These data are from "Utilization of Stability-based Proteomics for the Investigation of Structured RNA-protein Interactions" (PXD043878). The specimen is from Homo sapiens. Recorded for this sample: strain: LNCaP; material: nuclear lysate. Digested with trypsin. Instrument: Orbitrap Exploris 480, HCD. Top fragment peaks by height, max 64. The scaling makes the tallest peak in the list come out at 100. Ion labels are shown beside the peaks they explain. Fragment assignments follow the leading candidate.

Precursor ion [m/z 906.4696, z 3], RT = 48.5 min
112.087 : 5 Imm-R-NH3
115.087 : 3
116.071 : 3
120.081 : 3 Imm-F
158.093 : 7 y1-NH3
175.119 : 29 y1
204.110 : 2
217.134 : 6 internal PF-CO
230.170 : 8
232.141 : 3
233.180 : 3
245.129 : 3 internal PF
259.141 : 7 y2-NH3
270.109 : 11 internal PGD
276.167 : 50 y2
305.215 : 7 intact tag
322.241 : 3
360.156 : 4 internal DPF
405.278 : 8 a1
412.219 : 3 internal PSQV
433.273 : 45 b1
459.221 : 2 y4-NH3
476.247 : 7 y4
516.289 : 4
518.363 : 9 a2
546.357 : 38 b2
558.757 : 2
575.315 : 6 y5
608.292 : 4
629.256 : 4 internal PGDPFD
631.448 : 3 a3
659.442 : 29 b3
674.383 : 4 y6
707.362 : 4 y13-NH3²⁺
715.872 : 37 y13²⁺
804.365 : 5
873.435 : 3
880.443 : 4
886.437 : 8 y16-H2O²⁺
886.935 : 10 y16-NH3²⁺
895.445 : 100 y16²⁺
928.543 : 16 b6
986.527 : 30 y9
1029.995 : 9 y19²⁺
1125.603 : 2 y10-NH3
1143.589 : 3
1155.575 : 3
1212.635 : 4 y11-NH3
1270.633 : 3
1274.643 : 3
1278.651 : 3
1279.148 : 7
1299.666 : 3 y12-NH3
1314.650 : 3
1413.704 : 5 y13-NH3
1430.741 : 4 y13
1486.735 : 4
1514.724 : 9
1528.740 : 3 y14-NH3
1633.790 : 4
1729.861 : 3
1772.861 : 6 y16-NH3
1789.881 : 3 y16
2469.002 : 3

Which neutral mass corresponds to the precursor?
2716.387 Da, the result of (m/z minus 1.00728) times 3.

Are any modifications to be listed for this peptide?
Modified: yes (a TMTpro tag on the N-terminus).

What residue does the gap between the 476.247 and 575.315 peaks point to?
Here the gap is 99.068, a match for valine (V) with its residue mass of 99.068.

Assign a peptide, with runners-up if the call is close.
(+304.21)-QILPGDPFDNSSRPSQVVAETR [99%]